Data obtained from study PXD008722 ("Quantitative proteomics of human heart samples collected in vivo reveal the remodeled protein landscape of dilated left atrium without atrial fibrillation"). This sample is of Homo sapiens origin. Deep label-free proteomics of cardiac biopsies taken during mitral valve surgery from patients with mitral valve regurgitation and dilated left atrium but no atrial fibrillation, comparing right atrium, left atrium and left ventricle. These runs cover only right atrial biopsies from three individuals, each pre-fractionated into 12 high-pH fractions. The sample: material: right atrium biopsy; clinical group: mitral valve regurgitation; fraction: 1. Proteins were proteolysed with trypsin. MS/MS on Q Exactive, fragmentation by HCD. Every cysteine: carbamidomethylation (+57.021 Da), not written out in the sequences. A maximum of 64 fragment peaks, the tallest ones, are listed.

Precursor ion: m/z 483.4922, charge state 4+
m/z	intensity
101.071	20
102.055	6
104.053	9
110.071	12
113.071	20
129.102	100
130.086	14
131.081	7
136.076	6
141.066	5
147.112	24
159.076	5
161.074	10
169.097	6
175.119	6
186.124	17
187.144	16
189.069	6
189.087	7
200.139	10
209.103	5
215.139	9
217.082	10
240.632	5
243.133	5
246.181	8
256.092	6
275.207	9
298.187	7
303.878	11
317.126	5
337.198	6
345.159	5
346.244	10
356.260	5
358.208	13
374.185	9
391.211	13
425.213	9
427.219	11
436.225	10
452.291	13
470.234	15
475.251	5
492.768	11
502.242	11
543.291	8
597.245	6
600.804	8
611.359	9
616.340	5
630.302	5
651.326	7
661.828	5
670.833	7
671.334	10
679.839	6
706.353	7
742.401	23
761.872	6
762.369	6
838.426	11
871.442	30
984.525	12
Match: GKGMQAGTDTLEMQHAKK (confidence 99%)
Mods: none | Calculated mass: 1929.9401 Da | Mass error: -0.2 ppm | Matched intensity: 76% | Bond coverage: 14 of 17 | Protein match: Nebulette (NEBL, O76041) | Organism: Homo sapiens | Neutral mass: 1929.940 Da | Order taken from the database: G1-K2, G3-M4, Q14-H15
Assigned peaks: imm. Q at 101.071 | imm. E at 102.055 | imm. M at 104.053 | imm. H at 110.071 | b3-18(2+) at 113.071 | y1-18 at 129.102 | y1-17 at 130.086 | internal-GT-28 at 131.081 | internal-GT-18 at 141.066 | y1 at 147.112 | internal-GT at 159.076 | internal-GM-28 at 161.074 | b2-17 at 169.097 | b2 at 186.124 | internal-TL-28 at 187.144 | internal-GM at 189.069 | internal-TD-28 at 189.087 | internal-AK at 200.139 | internal-HA at 209.103 | internal-TL at 215.139 | internal-TD at 217.082 | internal-LE at 243.133 | y2 at 275.207 | internal-GMQ at 317.126 | internal-HAK at 337.198 | y3 at 346.244 | b4 at 374.185 | y7-18(2+) at 427.219 | y7(2+) at 436.225 | y8(2+) at 492.768 | b5 at 502.242 | y9(2+) at 543.291 | y10(2+) at 600.804 | y5 at 611.359 | b7 at 630.302 | y11(2+) at 651.326 | y12-18(2+) at 670.833 | y12-18(2+)+i at 671.334 | y12(2+) at 679.839 | y13-18(2+) at 706.353 | y6 at 742.401 | y7 at 871.442 | y8 at 984.525